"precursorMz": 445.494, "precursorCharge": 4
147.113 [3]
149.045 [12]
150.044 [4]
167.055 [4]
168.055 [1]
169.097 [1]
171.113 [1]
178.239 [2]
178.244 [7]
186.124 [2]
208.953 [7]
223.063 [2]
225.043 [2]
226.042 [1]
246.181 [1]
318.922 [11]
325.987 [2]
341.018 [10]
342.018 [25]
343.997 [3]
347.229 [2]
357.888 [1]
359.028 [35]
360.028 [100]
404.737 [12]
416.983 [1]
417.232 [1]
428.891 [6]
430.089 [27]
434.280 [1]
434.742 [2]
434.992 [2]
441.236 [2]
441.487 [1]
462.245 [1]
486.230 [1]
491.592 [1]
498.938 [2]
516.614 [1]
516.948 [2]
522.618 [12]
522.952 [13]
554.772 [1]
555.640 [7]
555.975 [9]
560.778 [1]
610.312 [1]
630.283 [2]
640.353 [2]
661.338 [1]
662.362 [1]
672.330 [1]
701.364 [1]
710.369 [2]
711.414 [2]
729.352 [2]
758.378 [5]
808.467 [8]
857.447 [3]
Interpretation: [Carbamyl]-AVAREESGKPGAHVTVK
ID confidence: 0.35
Runners-up: AVAREESGK[Carbamyl]PGAHVTVK (confidence 0.15)
The peaks do not settle the modification site.
Neutral mass: 1777.947 Da
Ion assignments under the best match:
- y1, 147.113
- a2, 186.124
- y2, 246.181
- y3, 347.229
- y8(2+), 404.737
- y16(4+), 416.983
- y16(4+) isotope, 417.232
- p-NH3(4+), 441.236
- p-NH3(4+) isotope, 441.487
- y14(3+), 498.938
- y15(3+), 522.618
- y15(3+) isotope, 522.952
- b11-NH3(2+), 554.772
- y16(3+), 555.640
- y16(3+) isotope, 555.975
- y13-NH3(2+), 661.338
- y7, 711.414
- y8, 808.467

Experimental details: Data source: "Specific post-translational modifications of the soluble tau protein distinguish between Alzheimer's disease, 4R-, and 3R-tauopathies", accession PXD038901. organism=Homo sapiens. Recorded for this sample: material: post mortem brain cortex. Cleaved with trypsin. Acquisition: HCD on Orbitrap Fusion Lumos.